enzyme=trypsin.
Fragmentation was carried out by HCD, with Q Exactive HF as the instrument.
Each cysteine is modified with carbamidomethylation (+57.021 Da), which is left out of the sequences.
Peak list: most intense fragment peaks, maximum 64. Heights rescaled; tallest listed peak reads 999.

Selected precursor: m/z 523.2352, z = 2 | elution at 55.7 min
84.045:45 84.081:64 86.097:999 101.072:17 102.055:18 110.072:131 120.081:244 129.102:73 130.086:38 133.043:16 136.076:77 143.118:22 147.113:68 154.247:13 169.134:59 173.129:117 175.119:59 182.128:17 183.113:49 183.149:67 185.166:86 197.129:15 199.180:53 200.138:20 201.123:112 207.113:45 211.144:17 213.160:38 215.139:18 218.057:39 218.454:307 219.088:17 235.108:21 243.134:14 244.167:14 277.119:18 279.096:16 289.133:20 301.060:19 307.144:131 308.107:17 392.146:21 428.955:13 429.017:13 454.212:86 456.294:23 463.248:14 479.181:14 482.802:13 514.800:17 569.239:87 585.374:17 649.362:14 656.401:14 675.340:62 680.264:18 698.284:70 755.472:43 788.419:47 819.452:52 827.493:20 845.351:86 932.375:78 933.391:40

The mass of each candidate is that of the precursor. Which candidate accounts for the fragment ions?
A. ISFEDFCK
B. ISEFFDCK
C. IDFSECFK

A, that is, ISFEDFCK. How many b and y ions match? 8 for A, 6 for B and 3 for C.

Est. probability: 0.99
Interpreted peaks:
mz,ion
147.113,y1
307.144,y2
454.212,y3
569.239,y4
698.284,y5
845.351,y6
932.375,y7
201.123,b2
129.102,y1-H2O
130.086,y1-NH3
289.133,y2-H2O
183.113,b2-H2O
173.129,a2
207.113,int. SF-CO
235.108,int. SF
277.119,int. FE
308.107,int. FC
392.146,int. FED
479.181,int. SFED
84.045,immonium E-H2O
84.081,immonium K-NH3
86.097,immonium L/I
102.055,immonium E
120.081,immonium F
133.043,immonium C(cam)